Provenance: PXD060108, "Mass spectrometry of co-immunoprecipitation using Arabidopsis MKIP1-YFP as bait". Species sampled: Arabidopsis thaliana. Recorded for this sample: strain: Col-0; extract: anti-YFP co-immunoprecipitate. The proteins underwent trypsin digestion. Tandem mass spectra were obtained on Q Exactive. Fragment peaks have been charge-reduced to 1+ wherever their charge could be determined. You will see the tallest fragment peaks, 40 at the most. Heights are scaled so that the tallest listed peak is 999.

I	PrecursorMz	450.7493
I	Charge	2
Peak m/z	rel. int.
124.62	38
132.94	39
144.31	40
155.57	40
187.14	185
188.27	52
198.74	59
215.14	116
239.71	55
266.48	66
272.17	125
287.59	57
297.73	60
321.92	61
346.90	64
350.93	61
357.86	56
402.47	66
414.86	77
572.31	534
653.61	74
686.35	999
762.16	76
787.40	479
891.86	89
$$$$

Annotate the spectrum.
y2 (272.17), y5 (572.31), y6 (686.35), y7 (787.40), b2 (215.14), a2 (187.14)

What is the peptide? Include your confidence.
LTNSNVPR [confident]

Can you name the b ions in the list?
b2.